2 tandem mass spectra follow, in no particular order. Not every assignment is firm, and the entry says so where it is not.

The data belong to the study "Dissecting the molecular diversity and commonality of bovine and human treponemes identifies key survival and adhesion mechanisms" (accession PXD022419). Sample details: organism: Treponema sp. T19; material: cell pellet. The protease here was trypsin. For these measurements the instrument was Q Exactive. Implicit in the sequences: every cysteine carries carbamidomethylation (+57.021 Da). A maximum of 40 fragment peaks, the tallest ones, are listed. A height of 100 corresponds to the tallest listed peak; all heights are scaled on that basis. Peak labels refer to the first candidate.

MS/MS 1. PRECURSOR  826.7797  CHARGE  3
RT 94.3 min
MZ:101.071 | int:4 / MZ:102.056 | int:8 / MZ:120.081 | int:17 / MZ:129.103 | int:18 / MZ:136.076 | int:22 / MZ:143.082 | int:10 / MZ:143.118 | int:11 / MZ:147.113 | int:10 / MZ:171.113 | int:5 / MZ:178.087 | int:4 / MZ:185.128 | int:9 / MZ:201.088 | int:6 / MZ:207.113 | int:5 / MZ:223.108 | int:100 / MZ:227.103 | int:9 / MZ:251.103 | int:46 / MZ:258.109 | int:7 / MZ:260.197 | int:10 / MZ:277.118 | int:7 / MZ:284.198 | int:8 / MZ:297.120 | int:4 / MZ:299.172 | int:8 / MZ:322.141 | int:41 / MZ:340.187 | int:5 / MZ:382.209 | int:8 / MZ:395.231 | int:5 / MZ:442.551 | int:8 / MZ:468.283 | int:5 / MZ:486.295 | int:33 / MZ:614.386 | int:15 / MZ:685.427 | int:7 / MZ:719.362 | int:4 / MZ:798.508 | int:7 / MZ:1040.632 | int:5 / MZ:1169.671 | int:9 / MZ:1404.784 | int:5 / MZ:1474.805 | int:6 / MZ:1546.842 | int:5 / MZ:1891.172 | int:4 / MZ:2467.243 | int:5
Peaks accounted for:
- y1+, 147.11
- y2+, 260.20
- y4+, 486.30
- y5+, 614.39
- y6+, 685.43
- y7+, 798.51
- y9+, 1040.63
- y10+, 1169.67
- y13+, 1474.81
- b2+, 251.10
- b3+, 322.14
- y1-H2O+, 129.10
- y4-H2O+, 468.28
- a2+, 223.11
- internal AA, 143.08
- internal GI-CO, 143.12
- internal GI, 171.11
- internal LA, 185.13
- internal AE, 201.09
- internal PE, 227.10
- internal EQ, 258.11
- internal FE, 277.12
- internal GIL, 284.20
- internal QGI, 299.17
- internal PEI, 340.19
- imm Q, 101.07
- imm E, 102.06
- imm F, 120.08
- imm Y, 136.08
Possible peptides:
1) SYAAEQGILAASFEELLAKPEIK [0.75]

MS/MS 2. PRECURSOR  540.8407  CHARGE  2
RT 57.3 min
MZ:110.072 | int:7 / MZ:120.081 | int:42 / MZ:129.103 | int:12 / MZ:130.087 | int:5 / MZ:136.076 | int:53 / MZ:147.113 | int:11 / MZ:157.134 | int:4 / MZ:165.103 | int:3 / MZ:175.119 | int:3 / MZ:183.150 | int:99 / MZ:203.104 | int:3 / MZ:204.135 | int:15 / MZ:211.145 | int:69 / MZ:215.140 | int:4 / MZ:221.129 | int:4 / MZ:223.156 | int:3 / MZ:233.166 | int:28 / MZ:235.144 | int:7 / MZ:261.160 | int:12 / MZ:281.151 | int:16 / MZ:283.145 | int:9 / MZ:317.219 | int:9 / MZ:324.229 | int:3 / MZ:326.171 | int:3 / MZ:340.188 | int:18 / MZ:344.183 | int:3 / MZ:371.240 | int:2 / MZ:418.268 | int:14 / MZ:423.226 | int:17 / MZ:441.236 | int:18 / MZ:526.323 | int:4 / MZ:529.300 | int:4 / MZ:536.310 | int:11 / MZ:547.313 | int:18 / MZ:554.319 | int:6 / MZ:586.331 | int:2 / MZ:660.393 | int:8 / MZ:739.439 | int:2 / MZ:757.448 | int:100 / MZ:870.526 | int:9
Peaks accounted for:
- y1+, 147.11
- y2+, 204.14
- y3+, 317.22
- y4+, 418.27
- y5+, 547.31
- y6+, 660.39
- y7+, 757.45
- y8+, 870.53
- b2+, 211.15
- b3+, 324.23
- y1-H2O+, 129.10
- y1-NH3+, 130.09
- y5-H2O+, 529.30
- y7-H2O+, 739.44
- a2+, 183.15
- internal TL, 215.14
- internal IET-H2O, 326.17
- internal PIE, 340.19
- internal IET, 344.18
- internal PIET, 441.24
- internal PIETL, 554.32
Possible peptides:
1) LPLPIETLGK [0.75]